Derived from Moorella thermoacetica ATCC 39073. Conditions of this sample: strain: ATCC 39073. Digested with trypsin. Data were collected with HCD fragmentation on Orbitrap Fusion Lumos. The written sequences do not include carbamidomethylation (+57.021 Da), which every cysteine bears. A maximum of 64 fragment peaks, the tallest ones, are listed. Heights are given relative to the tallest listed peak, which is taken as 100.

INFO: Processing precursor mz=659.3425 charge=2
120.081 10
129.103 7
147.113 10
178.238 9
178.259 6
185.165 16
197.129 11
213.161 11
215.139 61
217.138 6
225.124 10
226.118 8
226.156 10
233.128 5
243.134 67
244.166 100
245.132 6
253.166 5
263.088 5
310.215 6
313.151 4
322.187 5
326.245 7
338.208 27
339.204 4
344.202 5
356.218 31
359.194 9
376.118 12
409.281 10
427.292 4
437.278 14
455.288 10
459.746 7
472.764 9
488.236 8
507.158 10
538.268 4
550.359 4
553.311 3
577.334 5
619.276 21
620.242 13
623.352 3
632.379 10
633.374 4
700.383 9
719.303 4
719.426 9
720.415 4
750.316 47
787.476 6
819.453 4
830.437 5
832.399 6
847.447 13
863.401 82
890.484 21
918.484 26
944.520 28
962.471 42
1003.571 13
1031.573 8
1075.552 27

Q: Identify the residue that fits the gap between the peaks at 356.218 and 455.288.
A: A difference of 99.070 is observed; it matches valine (V), residue mass 99.068.

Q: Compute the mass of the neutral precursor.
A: Taking the proton mass 1.00728 off the m/z and then multiplying by 2 gives 1316.670 Da.

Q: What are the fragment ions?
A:
- 147.11: y1
- 244.17: y2
- 359.19: y3
- 488.24: y4
- 619.28: y5
- 750.32: y6
- 863.40: y7
- 962.47: y8
- 1075.55: y9
- 243.13: b2
- 356.22: b3
- 455.29: b4
- 129.10: y1-H2O
- 226.16: y2-H2O
- 225.12: b2-H2O
- 338.21: b3-H2O
- 437.28: b4-H2O
- 550.36: b5-H2O
- 215.14: a2
- 427.29: a4
- 185.17: int(LV-CO)
- 213.16: int(LV)
- 217.14: int(LM-CO)
- 245.13: int(LM)
- 263.09: int(MM)
- 326.25: int(LLV)
- 344.20: int(VLM)
- 376.12: int(MED)
- 507.16: int(MMED)

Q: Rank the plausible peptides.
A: ELLVLMMEDPK
Confidence in the match: 99%
Likely interfering peptide: LRPGEFFALPQSPQLFK/3 at m/z 659.03, with b5 553.31, y5 632.38, b6 700.38, b7 847.45, b8 918.48, y8 944.52, b9 1031.57